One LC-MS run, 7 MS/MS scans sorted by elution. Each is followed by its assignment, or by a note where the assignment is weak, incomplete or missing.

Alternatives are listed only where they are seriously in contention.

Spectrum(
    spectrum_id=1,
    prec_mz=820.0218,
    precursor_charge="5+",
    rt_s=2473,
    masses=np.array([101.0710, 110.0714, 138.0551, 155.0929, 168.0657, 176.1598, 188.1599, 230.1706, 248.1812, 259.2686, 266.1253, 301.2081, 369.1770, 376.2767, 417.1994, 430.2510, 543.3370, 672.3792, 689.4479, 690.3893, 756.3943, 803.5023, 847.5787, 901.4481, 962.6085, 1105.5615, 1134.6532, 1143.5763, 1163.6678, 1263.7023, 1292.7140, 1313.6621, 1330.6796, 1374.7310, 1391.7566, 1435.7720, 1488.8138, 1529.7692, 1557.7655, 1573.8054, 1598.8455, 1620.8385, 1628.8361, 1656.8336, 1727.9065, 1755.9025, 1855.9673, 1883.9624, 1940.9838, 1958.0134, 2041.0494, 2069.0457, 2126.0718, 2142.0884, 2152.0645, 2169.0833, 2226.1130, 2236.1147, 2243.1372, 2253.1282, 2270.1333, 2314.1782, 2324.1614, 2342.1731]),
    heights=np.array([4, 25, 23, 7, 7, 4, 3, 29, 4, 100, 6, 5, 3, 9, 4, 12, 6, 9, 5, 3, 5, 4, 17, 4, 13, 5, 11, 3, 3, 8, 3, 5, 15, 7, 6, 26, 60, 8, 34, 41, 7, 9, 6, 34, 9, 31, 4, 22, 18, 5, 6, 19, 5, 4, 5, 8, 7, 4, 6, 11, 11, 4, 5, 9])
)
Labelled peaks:
m/z 376.2767: y1+
m/z 847.5787: y3+
m/z 962.6085: y4+
m/z 1134.6532: y6+
m/z 1263.7023: y7+
m/z 1391.7566: y8+
m/z 1488.8138: y9+
m/z 301.2081: b1+
m/z 430.2510: b2+
m/z 543.3370: b3+
m/z 672.3792: b4+
m/z 901.4481: b6+
m/z 1143.5763: b8+
m/z 1557.7655: b11+
m/z 1656.8336: b12+
m/z 1755.9025: b13+
m/z 1883.9624: b14+
m/z 1940.9838: b15+
m/z 2069.0457: b16+
m/z 2342.1731: b19+
m/z 1374.7310: y8-NH3+
m/z 1598.8455: y10-H2O+
m/z 2152.0645: b17-H2O+
m/z 2253.1282: b18-H2O+
m/z 2324.1614: b19-H2O+
m/z 1529.7692: a11+
m/z 1628.8361: a12+
m/z 1727.9065: a13+
m/z 1855.9673: a14+
m/z 2041.0494: a16+
m/z 2314.1782: a19+
m/z 266.1253: int(HQ)
m/z 101.0710: immonium Q
m/z 110.0714: immonium H
m/z 230.1706: tag ion
Likeliest peptide: (tmt)-AEIEN(deam)NLEREEVVQGQTTAHQPQEGDDNK(tmt)K(tmt) as its M+1 isotope (0.85) / something unlisted (0.15)
Protein: Protein translocase subunit SecA (secA, P28366)
Position in protein: 778-807

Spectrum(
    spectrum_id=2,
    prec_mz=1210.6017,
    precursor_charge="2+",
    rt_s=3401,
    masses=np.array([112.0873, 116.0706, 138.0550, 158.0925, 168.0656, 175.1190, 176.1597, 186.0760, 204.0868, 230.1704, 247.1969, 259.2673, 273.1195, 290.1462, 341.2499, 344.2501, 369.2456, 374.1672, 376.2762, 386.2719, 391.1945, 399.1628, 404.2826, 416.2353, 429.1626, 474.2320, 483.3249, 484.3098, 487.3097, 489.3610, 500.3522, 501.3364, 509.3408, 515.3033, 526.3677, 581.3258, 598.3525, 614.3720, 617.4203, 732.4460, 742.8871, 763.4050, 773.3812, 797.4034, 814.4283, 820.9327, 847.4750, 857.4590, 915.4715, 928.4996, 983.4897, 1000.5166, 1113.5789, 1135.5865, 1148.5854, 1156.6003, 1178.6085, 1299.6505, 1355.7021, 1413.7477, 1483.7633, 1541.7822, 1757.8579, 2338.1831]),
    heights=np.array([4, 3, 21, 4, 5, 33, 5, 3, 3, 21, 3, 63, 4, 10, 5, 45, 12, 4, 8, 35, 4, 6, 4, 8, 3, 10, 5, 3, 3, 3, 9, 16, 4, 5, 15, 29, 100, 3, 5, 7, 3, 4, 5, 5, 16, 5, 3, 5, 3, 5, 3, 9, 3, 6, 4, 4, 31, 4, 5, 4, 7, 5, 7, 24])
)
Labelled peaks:
m/z 175.1190: y1+
m/z 290.1462: y2+
m/z 391.1945: y3+
m/z 386.2719: b1+
m/z 483.3249: b2+
m/z 598.3525: b3+
m/z 814.4283: b5+
m/z 1113.5789: b8+
m/z 1355.7021: b10+
m/z 1483.7633: b11+
m/z 158.0925: y1-NH3+
m/z 273.1195: y2-NH3+
m/z 374.1672: y3-NH3+
m/z 474.2320: y4-CH4SO+
m/z 773.3812: y7-CH4SO+
m/z 1299.6505: y12-CH4SO+
m/z 1541.7822: y14-CH4SO+
m/z 1757.8579: y16-CH4SO+
m/z 581.3258: b3-NH3+
m/z 797.4034: b5-NH3+
m/z 429.1626: int(PN(deam)TD)
m/z 112.0873: immonium R-NH3
m/z 230.1704: tag ion
Likeliest peptide: (tmt)-RPN(deam)TDELGLEQVGIEM(ox)TDR as its M+1 isotope (0.90)
Protein: Dihydrolipoyl dehydrogenase (pdhD, P21880)
Position in protein: 276-294

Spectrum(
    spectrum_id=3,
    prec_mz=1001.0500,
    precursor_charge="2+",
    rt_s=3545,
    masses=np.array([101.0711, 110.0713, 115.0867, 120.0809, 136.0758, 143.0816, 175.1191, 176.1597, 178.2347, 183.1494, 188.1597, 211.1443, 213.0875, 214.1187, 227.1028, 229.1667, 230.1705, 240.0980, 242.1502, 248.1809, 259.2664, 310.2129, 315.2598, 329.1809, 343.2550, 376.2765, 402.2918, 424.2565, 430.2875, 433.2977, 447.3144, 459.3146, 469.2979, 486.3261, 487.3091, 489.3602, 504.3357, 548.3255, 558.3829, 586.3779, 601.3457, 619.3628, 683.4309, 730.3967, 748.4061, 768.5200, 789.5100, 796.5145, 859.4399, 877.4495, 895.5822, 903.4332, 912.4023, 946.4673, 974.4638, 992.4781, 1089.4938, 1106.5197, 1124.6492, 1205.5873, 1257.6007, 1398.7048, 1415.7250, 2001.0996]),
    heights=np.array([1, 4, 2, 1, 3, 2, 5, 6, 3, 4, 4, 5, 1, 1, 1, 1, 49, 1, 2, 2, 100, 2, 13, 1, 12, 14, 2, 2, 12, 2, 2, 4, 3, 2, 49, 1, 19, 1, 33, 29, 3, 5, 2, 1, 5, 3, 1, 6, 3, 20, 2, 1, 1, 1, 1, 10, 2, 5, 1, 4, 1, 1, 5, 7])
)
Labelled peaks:
m/z 376.2765: y1+
m/z 504.3357: y2+
m/z 619.3628: y3+
m/z 748.4061: y4+
m/z 877.4495: y5+
m/z 992.4781: y6+
m/z 1106.5197: y7+
m/z 1205.5873: y8+
m/z 1415.7250: y10+
m/z 343.2550: b1+
m/z 430.2875: b2+
m/z 487.3091: b3+
m/z 586.3779: b4+
m/z 683.4309: b5+
m/z 796.5145: b6+
m/z 895.5822: b7+
m/z 1124.6492: b9+
m/z 486.3261: y2-H2O+
m/z 730.3967: y4-H2O+
m/z 859.4399: y5-H2O+
m/z 974.4638: y6-H2O+
m/z 1089.4938: y7-NH3+
m/z 1398.7048: y10-NH3+
m/z 469.2979: b3-H2O+
m/z 315.2598: a1+
m/z 402.2918: a2+
m/z 459.3146: a3+
m/z 558.3829: a4+
m/z 768.5200: a6+
m/z 2001.0996: precursor+
m/z 183.1494: int(PI-CO)
m/z 211.1443: int(PI)
m/z 214.1187: int(VN)
m/z 310.2129: int(VPI)
m/z 424.2565: int(PIVN)
m/z 101.0711: immonium Q
m/z 230.1705: tag ion
Likeliest peptide: (tmt)-ISGVPIVNN(deam)EEDQK(tmt) (0.99)
Protein: Inosine-5'-monophosphate dehydrogenase (guaB, P21879)
Position in protein: 120-133

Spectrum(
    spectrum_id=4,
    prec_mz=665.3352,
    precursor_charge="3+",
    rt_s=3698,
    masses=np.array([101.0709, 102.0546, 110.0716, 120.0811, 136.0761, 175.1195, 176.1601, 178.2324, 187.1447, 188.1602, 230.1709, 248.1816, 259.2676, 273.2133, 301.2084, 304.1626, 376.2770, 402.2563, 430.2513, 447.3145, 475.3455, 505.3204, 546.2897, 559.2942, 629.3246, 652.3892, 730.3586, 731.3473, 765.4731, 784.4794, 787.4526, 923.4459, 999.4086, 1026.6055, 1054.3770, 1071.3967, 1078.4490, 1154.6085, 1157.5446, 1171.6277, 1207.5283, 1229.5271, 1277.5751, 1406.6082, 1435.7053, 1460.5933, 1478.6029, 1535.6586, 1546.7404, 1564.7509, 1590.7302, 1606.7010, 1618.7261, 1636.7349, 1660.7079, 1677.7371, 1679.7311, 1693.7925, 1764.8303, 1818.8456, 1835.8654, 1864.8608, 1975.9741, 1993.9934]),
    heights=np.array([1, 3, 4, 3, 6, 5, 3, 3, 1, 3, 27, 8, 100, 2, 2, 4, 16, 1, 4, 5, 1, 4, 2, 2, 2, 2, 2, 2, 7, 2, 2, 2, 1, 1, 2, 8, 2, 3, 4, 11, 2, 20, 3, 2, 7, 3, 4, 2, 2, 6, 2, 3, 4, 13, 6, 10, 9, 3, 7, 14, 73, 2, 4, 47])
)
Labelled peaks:
m/z 376.2770: y1+
m/z 505.3204: y2+
m/z 652.3892: y3+
m/z 765.4731: y4+
m/z 1435.7053: y10+
m/z 1564.7509: y11+
m/z 1693.7925: y12+
m/z 301.2084: b1+
m/z 430.2513: b2+
m/z 559.2942: b3+
m/z 730.3586: b5+
m/z 1229.5271: b9+
m/z 1618.7261: b12+
m/z 1546.7404: y11-H2O+
m/z 273.2133: a1+
m/z 402.2563: a2+
m/z 1590.7302: a12+
m/z 1993.9934: precursor+
m/z 101.0709: immonium Q
m/z 102.0546: immonium E
m/z 120.0811: immonium F
m/z 136.0761: immonium Y
m/z 230.1709: tag ion
Likeliest peptide: (tmt)-AEEGNAQYDLFEK(tmt), carrying a sodium ion in place of a proton (+21.982 Da) at an undetermined site (0.90)
Protein: Putative monooxygenase YcnE (ycnE, P94425)
Position in protein: 31-43

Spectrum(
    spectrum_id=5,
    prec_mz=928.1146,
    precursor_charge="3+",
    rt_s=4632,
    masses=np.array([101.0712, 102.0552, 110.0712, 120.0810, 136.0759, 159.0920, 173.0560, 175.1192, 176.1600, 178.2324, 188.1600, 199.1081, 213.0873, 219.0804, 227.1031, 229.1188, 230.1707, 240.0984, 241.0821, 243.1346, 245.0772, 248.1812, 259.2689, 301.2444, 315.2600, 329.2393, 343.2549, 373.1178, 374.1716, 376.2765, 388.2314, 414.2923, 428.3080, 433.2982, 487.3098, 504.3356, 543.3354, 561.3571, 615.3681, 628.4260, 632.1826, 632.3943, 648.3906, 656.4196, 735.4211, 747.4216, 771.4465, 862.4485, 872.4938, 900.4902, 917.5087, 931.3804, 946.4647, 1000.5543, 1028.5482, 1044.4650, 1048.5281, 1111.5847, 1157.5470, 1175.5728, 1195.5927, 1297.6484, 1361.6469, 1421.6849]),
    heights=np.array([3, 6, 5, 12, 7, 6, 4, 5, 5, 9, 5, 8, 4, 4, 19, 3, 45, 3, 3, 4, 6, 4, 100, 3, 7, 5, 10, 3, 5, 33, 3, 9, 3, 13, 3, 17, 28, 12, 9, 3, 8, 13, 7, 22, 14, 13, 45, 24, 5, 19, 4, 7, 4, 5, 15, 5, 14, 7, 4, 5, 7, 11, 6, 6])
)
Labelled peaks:
m/z 376.2765: y1+
m/z 504.3356: y2+
m/z 632.3943: y3+
m/z 747.4216: y4+
m/z 862.4485: y5+
m/z 1048.5281: y6+
m/z 1195.5927: y7+
m/z 1421.6849: y9+
m/z 343.2549: b1+
m/z 414.2923: b2+
m/z 543.3354: b3+
m/z 656.4196: b4+
m/z 771.4465: b5+
m/z 900.4902: b6+
m/z 1028.5482: b7+
m/z 1361.6469: b10+
m/z 487.3098: y2-NH3+
m/z 615.3681: y3-NH3+
m/z 1111.5847: b8-CH4SO+
m/z 1297.6484: b10-CH4SO+
m/z 315.2600: a1+
m/z 628.4260: a4+
m/z 872.4938: a6+
m/z 1000.5543: a7+
m/z 199.1081: int(PE-CO)
m/z 213.0873: int(DP)
m/z 219.0804: int(M(ox)A)
m/z 227.1031: int(PE)
m/z 229.1188: int(LD)
m/z 243.1346: int(EL)
m/z 245.0772: int(DE)
m/z 374.1716: int(PEF)
m/z 101.0712: immonium Q
m/z 102.0552: immonium E
m/z 120.0810: immonium F
m/z 159.0920: immonium W
m/z 230.1707: tag ion
Likeliest peptide: (tmt)-IAELDEQM(ox)ADPEFWN(deam)DQQK(tmt) (0.99)
Protein: Peptide chain release factor 2 (prfB, P28367)
Position in protein: 33-51

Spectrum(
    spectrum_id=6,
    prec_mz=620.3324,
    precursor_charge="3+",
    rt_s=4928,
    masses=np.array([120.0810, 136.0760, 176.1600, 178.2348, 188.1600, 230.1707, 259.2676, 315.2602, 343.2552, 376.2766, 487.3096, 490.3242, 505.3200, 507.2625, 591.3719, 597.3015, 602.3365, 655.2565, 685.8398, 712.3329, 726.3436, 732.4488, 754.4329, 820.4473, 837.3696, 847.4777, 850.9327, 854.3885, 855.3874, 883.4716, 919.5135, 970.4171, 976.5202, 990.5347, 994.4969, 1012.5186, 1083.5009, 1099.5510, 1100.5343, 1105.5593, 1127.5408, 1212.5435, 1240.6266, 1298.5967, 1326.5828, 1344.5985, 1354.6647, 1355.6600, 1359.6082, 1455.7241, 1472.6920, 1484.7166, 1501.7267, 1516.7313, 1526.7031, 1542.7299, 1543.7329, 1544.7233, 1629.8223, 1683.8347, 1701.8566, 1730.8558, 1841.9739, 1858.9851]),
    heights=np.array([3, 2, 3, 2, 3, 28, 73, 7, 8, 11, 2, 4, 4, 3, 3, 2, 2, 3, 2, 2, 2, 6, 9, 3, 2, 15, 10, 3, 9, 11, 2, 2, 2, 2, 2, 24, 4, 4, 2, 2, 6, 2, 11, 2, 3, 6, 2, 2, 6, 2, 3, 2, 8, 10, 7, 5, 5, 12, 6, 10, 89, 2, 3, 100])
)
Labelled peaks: -
Likeliest peptide: unassigned

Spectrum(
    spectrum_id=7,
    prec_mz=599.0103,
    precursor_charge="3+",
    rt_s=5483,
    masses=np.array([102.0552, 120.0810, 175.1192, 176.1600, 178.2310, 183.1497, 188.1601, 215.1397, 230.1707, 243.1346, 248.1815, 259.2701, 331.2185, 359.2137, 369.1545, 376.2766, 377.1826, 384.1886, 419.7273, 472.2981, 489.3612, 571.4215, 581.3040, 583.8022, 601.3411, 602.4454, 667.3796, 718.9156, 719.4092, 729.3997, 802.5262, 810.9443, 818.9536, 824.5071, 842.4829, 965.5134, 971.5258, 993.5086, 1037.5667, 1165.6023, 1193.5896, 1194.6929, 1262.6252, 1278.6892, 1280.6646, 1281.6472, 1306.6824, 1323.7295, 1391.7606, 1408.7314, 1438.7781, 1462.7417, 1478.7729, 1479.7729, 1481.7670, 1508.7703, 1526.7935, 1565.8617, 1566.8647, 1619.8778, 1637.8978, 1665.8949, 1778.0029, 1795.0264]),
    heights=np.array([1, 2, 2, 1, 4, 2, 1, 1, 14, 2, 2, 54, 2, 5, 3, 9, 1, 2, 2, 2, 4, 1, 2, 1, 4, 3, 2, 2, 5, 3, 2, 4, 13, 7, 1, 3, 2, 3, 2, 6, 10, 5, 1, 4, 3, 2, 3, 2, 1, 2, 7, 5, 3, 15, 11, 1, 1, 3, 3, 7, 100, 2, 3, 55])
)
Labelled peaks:
m/z 376.2766: y1+
m/z 489.3612: y2+
m/z 602.4454: y3+
m/z 824.5071: y5+
m/z 1194.6929: y8+
m/z 1323.7295: y9+
m/z 718.9156: y10++
m/z 359.2137: b1+
m/z 472.2981: b2+
m/z 601.3411: b3+
m/z 729.3997: b4+
m/z 842.4829: b5+
m/z 971.5258: b6+
m/z 1193.5896: b8+
m/z 1306.6824: b9+
m/z 331.2185: a1+
m/z 1165.6023: a8+
m/z 1795.0264: precursor+
m/z 102.0552: immonium E
m/z 230.1707: tag ion
Likeliest peptide: (tmt)-EIEQLEAEILK(tmt) plus a sodium ion in place of a proton (+21.982 Da), site not determined (0.40) / something unlisted (0.60)

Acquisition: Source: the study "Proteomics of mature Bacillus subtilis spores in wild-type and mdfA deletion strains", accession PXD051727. Source organism: Bacillus subtilis PY79. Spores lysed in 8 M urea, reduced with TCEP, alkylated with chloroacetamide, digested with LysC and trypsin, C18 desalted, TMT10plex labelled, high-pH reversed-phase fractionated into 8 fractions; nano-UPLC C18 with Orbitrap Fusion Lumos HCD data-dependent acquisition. The sample: strain: PY79; material: mature spores; extract: high pH reversed-phase peptide fraction; fraction: 1. Digestion: trypsin.